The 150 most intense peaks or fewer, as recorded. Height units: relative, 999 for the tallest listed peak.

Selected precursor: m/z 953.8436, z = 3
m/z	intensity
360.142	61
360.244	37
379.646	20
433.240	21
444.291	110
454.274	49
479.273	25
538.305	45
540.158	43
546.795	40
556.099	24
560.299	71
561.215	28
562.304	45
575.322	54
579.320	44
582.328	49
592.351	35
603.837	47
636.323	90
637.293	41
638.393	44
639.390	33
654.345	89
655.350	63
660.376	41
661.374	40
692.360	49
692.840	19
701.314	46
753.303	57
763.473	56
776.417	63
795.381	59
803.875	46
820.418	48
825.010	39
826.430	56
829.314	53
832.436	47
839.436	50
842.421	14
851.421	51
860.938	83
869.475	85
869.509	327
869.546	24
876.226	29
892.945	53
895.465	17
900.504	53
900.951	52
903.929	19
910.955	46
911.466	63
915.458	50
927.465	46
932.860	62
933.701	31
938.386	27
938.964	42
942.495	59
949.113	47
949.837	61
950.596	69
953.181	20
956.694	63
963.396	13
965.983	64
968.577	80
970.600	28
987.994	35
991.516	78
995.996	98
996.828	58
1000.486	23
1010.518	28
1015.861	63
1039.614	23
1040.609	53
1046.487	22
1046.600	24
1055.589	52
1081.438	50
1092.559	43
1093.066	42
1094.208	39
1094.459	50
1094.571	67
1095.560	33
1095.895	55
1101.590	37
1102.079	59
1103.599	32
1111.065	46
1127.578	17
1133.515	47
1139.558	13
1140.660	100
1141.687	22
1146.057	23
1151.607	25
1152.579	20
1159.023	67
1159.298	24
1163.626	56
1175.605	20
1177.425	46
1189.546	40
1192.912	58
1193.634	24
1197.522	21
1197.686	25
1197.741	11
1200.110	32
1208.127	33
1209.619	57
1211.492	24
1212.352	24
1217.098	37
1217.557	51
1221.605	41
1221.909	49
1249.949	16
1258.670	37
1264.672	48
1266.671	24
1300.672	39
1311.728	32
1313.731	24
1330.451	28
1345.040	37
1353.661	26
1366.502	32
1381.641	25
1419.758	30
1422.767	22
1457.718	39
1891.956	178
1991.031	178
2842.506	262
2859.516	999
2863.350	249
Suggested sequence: EAKPEVPPMLVLDENGTAVPLVDLQGK
Conf.: 90%
PTMs: none
Chemical formula: C127H211N31O41S
Intensity explained: 35%
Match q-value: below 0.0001
From protein: Isoleucine--tRNA ligase (ileS, A5FM29)
Taxon: Flavobacterium johnsoniae
Order not fixed by the main ion series: E1-V6, P7-L10, V11-D13, P20-V22, Q25-K27
Assignments:
560.299 y(5)
869.509 y(8)
968.577 y(9)
1039.614 y(10)
1140.660 y(11)
1197.686 y(12)
1311.728 y(13)
1103.599 y(21)^2+
654.345 b(6)
1092.559 b(10)
546.795 b(10)^2+
1419.758 b(13)
910.955 b(17)^2+
1891.956 b(18)
1991.031 b(19)
995.996 b(19)^2+
1208.127 b(23)^2+
1264.672 b(24)^2+
1422.767 y(14)-H2O
826.430 y(16)-NH3^2+
1094.571 y(21)-H2O^2+
636.323 b(6)-H2O
851.421 b(16)-H2O^2+
2859.516 prec
538.305 int PPMLV
655.350 b(6) M+1

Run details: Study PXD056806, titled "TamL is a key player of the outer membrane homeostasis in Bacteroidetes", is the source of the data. Source organism: Flavobacterium johnsoniae. Recorded for this sample: medium: CYE medium. The sample was digested using trypsin. Tandem mass spectra were obtained on timsTOF Pro.